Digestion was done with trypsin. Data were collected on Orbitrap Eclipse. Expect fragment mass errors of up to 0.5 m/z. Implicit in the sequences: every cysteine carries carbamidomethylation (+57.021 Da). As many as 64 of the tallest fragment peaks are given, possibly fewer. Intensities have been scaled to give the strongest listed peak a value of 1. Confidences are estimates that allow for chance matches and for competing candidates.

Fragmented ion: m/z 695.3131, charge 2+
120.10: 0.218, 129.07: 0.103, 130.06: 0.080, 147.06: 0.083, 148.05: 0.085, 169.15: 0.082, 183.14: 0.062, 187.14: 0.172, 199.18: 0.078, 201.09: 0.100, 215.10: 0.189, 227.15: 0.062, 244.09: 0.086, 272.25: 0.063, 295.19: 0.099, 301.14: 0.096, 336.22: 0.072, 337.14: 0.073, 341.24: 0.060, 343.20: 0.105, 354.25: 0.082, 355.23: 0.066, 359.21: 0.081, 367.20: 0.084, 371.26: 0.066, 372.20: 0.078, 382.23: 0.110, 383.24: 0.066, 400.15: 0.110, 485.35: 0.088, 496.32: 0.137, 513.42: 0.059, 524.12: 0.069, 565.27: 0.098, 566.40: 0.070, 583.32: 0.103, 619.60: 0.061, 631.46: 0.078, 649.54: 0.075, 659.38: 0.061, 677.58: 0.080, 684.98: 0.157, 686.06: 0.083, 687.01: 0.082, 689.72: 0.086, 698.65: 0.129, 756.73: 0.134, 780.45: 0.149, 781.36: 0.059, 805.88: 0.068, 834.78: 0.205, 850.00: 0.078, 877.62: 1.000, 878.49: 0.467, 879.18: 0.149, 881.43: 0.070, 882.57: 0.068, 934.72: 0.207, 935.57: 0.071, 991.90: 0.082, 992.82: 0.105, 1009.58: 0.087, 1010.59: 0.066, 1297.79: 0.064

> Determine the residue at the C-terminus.
Glutamate, E.

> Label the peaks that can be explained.
y1 +E (148.05) | y2 +F (295.19) | y7 (780.45) | y8 +P (877.62) | b2 +EN (244.09) | b3 +G (301.14) | b4 +V (400.15) | b5 +L (513.42) | b2-NH3 (227.15) | b5-NH3 (496.32) | a4 (372.20) | a5 (485.35) | y3 or b4-H2O (382.23) | imm(F) (120.10) | y7 iso1 (781.36) | y8 iso1 (878.49)

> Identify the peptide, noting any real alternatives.
ENGVLPPGDESFE (prob. 98%)

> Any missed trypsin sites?
Zero missed sites.

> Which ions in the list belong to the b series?
b2, b3, b4 and b5.